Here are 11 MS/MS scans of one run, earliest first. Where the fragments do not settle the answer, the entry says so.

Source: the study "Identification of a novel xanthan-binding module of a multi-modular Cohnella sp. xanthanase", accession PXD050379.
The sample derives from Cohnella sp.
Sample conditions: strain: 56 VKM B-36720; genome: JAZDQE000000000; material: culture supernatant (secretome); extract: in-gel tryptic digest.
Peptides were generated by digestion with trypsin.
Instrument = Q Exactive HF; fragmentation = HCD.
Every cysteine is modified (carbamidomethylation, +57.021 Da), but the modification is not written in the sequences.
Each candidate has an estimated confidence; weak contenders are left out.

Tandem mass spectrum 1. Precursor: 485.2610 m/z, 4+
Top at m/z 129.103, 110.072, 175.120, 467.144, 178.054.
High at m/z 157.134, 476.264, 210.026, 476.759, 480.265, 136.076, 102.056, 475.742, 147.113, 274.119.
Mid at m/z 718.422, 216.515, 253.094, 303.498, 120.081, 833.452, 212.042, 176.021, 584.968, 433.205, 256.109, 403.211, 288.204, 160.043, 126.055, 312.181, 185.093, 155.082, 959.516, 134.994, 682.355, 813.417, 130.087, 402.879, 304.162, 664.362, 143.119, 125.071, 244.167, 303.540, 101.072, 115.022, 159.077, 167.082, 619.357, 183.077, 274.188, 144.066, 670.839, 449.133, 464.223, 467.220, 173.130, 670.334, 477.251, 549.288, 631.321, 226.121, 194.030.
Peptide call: ALKDGLDQHPSITKEER at M+1 (prob. 0.85)
PTMs: none
Cleavages seen: 6 of 16
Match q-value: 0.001
Fragment matches: 175.120 y1, 304.162 y2, 433.205 y3, 959.516 y8, 480.265 y8++, 670.334 y11++, 584.968 y15+++, 157.134 a2, 101.072 imm Q, 102.056 imm E, 110.072 imm H, 670.839 y11++ 13C

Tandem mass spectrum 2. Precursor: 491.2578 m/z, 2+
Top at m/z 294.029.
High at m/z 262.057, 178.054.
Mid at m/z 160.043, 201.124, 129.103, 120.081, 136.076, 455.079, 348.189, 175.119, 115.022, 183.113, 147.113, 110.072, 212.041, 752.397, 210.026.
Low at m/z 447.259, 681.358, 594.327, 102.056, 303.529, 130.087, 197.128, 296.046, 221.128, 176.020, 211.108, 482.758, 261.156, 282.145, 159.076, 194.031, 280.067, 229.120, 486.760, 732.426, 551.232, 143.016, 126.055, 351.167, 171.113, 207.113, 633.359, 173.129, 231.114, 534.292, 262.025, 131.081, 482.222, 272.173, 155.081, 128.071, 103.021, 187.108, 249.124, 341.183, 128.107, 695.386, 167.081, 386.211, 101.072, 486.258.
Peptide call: EVASFVSNK at M+1 (prob. 0.98)
PTMs: none
Cleavages seen: 7 of 8
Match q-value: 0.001
Fragment matches: 147.113 y1, 261.156 y2, 348.189 y3, 447.259 y4, 594.327 y5, 681.358 y6, 341.183 y6++, 752.397 y7, 229.120 b2, 129.103 y1-H2O, 130.087 y1-NH3, 211.108 b2-H2O, 282.145 b3-H2O, 102.056 a1, 201.124 a2, 120.081 imm F

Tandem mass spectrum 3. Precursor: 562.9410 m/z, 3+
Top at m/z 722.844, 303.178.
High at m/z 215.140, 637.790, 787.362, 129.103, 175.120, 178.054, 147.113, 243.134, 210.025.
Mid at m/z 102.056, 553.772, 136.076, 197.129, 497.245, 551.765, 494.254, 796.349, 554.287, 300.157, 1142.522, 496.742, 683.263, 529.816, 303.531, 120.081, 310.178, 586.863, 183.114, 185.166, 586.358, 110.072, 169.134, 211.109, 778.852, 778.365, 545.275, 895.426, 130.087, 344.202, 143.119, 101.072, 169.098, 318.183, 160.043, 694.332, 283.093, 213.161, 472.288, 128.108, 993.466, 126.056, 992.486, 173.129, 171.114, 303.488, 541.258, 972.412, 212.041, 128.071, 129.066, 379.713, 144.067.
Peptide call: LEGLGDN[Deamidated]ANDLRDQR (prob. 0.75); IEGLGDN[Deamidated]ANDLRDQR (prob. 0.15)
The sequence fits with Ile and with Leu.
Fragment matches (best match): 175.120 y1, 303.178 y2, 344.202 y5++, 494.254 y8++, 551.765 y9++, 637.790 y11++, 694.332 y12++, 722.844 y13++, 787.362 y14++, 243.134 b2, 300.157 b3, 778.365 y14-H2O++, 778.852 y14-NH3++, 215.140 a2, 143.119 int(GL-CO), 171.114 int(GL), 101.072 imm Q, 102.056 imm E

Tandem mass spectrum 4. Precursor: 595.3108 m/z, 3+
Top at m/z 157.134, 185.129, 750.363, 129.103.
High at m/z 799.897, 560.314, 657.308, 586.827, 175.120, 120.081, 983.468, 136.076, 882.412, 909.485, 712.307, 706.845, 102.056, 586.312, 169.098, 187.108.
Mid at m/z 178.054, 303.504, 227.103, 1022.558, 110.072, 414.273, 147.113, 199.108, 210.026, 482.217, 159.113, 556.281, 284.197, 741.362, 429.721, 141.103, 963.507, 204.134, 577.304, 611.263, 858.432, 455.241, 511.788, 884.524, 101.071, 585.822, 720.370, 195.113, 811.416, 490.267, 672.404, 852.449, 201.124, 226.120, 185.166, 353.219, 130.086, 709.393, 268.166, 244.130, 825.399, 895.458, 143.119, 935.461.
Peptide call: ALVSVSDKTGITEFCR at M+1 (prob. 0.99)
PTMs: only the fixed ones
Cleavages seen: 12 of 15
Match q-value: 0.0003
Fragment matches: 175.120 y1, 482.217 y3, 611.263 y4, 712.307 y5, 825.399 y6, 882.412 y7, 983.468 y8, 556.281 y9++, 657.308 y11++, 706.845 y12++, 750.363 y13++, 799.897 y14++, 185.129 b2, 284.197 b3, 586.827 b12++, 741.362 y13-H2O++, 353.219 b4-H2O, 157.134 a2, 159.113 int(VS-CO), 169.098 int(VS-H2O), 187.108 int(VS), 244.130 int(DK), 102.056 imm E, 120.081 imm F

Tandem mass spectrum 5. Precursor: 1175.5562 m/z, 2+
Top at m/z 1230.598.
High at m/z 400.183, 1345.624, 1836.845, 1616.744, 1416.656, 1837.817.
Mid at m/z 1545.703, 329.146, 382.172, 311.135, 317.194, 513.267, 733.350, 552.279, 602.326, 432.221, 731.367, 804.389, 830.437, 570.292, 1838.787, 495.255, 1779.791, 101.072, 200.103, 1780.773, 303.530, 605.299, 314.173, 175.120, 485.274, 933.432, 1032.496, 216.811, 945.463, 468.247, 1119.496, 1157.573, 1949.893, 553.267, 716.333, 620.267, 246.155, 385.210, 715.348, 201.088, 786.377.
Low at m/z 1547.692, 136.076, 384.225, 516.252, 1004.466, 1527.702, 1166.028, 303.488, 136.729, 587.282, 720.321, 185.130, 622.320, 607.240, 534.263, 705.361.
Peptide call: EAQALGYAEADPTSDVEGLDAAR at M+1 (prob. 0.99)
PTMs: none
Cleavages seen: 19 of 22
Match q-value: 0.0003
Fragment matches: 175.120 y1, 246.155 y2, 317.194 y3, 432.221 y4, 602.326 y6, 731.367 y7, 830.437 y8, 945.463 y9, 1032.496 y10, 1230.598 y12, 1345.624 y13, 1416.656 y14, 1545.703 y15, 1616.744 y16, 1779.791 y17, 201.088 b2, 329.146 b3, 400.183 b4, 513.267 b5, 570.292 b6, 733.350 b7, 804.389 b8, 933.432 b9, 1004.466 b10, 1119.496 b11, 1527.702 y15-H2O, 311.135 b3-H2O, 382.172 b4-H2O, 495.255 b5-H2O, 552.279 b6-H2O, 553.267 b6-NH3, 715.348 b7-H2O, 786.377 b8-H2O, 485.274 a5, 705.361 a7, 185.130 int(AL), 200.103 int(AQ), 384.225 int(AQAL), 101.072 imm Q, 136.076 imm Y

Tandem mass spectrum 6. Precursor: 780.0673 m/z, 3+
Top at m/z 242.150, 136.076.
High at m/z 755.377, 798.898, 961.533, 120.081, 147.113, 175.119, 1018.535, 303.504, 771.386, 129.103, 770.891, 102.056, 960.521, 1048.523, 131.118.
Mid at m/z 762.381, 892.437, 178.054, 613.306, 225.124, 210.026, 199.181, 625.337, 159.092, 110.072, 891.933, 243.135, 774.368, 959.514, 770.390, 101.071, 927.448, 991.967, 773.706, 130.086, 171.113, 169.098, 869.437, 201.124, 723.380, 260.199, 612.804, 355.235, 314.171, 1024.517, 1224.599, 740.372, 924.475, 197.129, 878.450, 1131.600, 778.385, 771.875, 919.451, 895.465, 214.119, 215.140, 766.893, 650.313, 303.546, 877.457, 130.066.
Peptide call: IQLEAWSPLM[Oxidation]QGNLDHEALR at M+1 (prob. 0.99)
PTMs: oxidation on M10
Cleavages seen: 11 of 19
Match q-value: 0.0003
Fragment matches: 175.119 y1, 625.337 y5, 740.372 y6, 1024.517 y9, 650.313 y11++, 755.377 y13++, 798.898 y14++, 891.933 y15++, 927.448 y16++, 991.967 y17++, 1048.523 y18++, 242.150 b2, 355.235 b3, 766.893 y14-CH4SO++, 225.124 b2-NH3, 723.380 b6-H2O, 314.171 int(LEA), 101.071 imm Q, 102.056 imm E, 110.072 imm H, 159.092 imm W, 892.437 y15++ 13C

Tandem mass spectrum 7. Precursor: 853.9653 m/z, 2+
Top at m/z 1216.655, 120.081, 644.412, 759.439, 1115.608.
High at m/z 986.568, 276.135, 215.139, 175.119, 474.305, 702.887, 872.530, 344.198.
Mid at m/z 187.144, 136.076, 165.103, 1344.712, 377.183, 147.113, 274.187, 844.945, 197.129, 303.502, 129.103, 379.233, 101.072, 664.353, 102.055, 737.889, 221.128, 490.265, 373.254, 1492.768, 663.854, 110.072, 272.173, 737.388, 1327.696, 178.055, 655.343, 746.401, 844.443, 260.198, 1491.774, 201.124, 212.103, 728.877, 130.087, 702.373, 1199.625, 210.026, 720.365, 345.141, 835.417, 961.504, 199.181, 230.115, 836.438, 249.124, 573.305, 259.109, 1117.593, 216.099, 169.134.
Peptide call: LTFQTENLDGLTVVR at M+1 (prob. 0.99)
PTMs: none
Cleavages seen: 12 of 14
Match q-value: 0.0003
Fragment matches: 175.119 y1, 274.187 y2, 373.254 y3, 474.305 y4, 644.412 y6, 759.439 y7, 872.530 y8, 986.568 y9, 1115.608 y10, 1216.655 y11, 1344.712 y12, 1491.774 y13, 746.401 y13++, 215.139 b2, 490.265 b4, 720.365 b6, 1199.625 y11-NH3, 1327.696 y12-NH3, 663.854 y12-H2O++, 664.353 y12-NH3++, 737.388 y13-H2O++, 737.889 y13-NH3++, 197.129 b2-H2O, 344.198 b3-H2O, 573.305 b5-H2O, 187.144 a2, 844.443 precursor-H2O++, 844.945 precursor-NH3++, 201.124 int(TV), 212.103 int(QT-H2O), 221.128 int(TF-CO), 230.115 int(QT), 249.124 int(TF), 276.135 int(FQ), 345.141 int(TEN), 377.183 int(TFQ), 101.072 imm Q, 102.055 imm E, 120.081 imm F, 1492.768 y13 13C

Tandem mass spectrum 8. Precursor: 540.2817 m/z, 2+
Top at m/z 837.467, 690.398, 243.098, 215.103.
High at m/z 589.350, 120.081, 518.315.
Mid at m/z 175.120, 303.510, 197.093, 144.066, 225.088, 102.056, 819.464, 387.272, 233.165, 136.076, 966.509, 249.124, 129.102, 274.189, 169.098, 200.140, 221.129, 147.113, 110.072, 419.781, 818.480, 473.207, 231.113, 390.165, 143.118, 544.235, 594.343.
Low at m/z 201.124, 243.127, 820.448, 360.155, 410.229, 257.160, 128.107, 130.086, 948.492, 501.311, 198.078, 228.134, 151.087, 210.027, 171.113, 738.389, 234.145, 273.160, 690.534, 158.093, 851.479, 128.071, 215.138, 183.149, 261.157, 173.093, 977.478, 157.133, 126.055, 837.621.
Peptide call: [Acetyl]-AEFTAMLVR (prob. 0.85)
PTMs: acetylation on the N-terminus
Mass error: +0.7 ppm
Cleavages seen: 8 of 8
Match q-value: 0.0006
Fragment matches: 175.120 y1, 274.189 y2, 387.272 y3, 518.315 y4, 589.350 y5, 690.398 y6, 837.467 y7, 966.509 y8, 243.098 b2, 390.165 b3, 158.093 y1-NH3, 257.160 y2-NH3, 820.448 y7-NH3, 410.229 y7-H2O++, 948.492 y8-H2O, 225.088 b2-H2O, 473.207 b4-H2O, 215.103 a2, 173.093 int(TA), 221.129 int(FT-CO), 231.113 int(FT-H2O), 249.124 int(FT), 102.056 imm E, 120.081 imm F

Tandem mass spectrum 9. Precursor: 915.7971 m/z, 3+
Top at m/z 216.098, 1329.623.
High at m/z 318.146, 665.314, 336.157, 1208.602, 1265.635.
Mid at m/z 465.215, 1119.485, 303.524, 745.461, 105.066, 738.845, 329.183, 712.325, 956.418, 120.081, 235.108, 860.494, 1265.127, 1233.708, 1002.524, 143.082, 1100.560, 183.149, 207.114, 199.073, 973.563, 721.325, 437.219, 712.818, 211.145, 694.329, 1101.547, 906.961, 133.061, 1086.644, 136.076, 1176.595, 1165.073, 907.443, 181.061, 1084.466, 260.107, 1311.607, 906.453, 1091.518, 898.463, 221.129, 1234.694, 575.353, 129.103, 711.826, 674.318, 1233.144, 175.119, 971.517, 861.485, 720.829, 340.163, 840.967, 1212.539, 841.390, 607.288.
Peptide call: SQLSEEEM[Oxidation]NPHNVFIIDGIVSTIR at M+1 (prob. 0.98)
PTMs: oxidation on M8
Cleavages seen: 13 of 23
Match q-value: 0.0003
Fragment matches: 175.119 y1, 575.353 y5, 745.461 y7, 860.494 y8, 973.563 y9, 1086.644 y10, 1233.708 y11, 840.967 y15++, 971.517 y17++, 1100.560 y19++, 1165.073 y20++, 1208.602 y21++, 1265.127 y22++, 216.098 b2, 329.183 b3, 1176.595 y21-CH4SO++, 1233.144 y22-CH4SO++, 199.073 b2-NH3, 120.081 imm F, 1265.635 y22++ 13C

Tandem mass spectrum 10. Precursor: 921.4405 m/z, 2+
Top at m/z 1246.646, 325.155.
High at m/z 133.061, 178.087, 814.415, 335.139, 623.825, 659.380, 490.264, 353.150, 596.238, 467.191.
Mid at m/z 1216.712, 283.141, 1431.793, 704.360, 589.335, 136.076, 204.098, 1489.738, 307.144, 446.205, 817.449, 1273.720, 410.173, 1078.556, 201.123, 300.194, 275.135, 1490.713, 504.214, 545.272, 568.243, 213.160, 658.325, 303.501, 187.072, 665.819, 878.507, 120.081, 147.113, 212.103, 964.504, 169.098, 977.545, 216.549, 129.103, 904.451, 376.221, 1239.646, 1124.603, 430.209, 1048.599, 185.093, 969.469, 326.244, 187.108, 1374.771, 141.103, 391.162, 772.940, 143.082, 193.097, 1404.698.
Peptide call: [Acetyl]-YFGGEPANFLDVGGGATK (prob. 0.85)
PTMs: acetylation on the N-terminus
Mass error: +1.8 ppm
Cleavages seen: 12 of 17
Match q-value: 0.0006
Fragment matches: 147.113 y1, 376.221 y4, 490.264 y6, 589.335 y7, 704.360 y8, 817.449 y9, 964.504 y10, 1078.556 y11, 1246.646 y13, 623.825 y13++, 1489.738 y16, 353.150 b2, 410.173 b3, 467.191 b4, 596.238 b5, 129.103 y1-H2O, 335.139 b2-H2O, 178.087 a1, 325.155 a2, 568.243 a5, 141.103 int(PA-CO), 169.098 int(PA), 187.072 int(GE), 283.141 int(PAN), 391.162 int(FGGE), 430.209 int(PANF), 658.325 int(PANFLD), 120.081 imm F, 136.076 imm Y

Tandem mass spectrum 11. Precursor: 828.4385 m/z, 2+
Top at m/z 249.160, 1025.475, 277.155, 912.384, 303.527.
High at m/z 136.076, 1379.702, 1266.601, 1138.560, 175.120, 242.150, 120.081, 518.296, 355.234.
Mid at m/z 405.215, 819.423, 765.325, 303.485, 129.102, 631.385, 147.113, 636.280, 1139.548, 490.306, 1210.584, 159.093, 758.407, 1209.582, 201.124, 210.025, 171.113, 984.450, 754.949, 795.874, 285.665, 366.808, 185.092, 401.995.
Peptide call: YILGAILFENTMN[Deamidated]R (prob. 0.75); YILGAILFEN[Deamidated]TMNR (prob. 0.15)
The peaks do not settle the modification site.
Fragment matches (best match): 175.120 y1, 636.280 y5, 765.325 y6, 912.384 y7, 1025.475 y8, 1138.560 y9, 1209.582 y10, 1266.601 y11, 1379.702 y12, 277.155 b2, 518.296 b5, 631.385 b6, 249.160 a2, 490.306 a5, 819.423 precursor-H2O++, 171.113 int(LG), 242.150 int(LGA), 355.234 int(ILGA), 120.081 imm F, 136.076 imm Y, 1210.584 y10 13C